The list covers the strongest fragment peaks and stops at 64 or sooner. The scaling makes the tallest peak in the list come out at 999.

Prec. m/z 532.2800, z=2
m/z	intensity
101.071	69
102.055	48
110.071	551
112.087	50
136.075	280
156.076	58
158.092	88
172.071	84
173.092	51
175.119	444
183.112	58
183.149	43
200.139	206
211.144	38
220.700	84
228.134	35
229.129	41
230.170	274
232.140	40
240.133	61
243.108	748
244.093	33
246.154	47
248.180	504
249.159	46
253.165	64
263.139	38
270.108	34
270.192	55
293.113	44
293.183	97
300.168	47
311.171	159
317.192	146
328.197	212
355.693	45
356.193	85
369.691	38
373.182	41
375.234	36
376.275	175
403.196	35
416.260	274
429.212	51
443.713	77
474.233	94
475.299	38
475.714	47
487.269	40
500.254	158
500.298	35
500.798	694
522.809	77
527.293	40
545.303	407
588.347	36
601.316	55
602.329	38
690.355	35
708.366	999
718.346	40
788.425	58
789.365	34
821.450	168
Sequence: AGNIYEVAAR
Chance of being right: 0.99
Runners-up: none
Modifications: none; Chemical formula: C46H74N14O15; Share of listed intensity explained: 52%; Precursor neutral mass: 1062.545 Da; Order taken from the database: A1-N3
Explained peaks: 708.366 = y_6; 243.108 = b_3; 175.119 = y_1; 545.303 = y_5; 136.075 = Y immonium; 416.260 = y_4; 328.197 = a_4; 200.139 = internal NI-CO; 821.450 = y_7; 317.192 = y_3; 158.092 = y_1-NH3; 356.193 = b_4; 172.071 = internal GN; 101.071 = a_2; 112.087 = R-NH3 immonium; 102.055 = E immonium; 300.168 = y_3-NH3; 246.154 = y_2; 293.113 = internal YE; 229.129 = y_2-NH3; 527.293 = y_5-H2O; 690.355 = y_6-H2O; 228.134 = internal NI

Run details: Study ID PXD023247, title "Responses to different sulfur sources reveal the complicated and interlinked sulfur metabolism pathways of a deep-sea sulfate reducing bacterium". The biological material was derived from Oceanidesulfovibrio marinus. Proteolytic enzyme: trypsin. Tandem mass spectra were obtained on Q Exactive Plus by means of HCD fragmentation.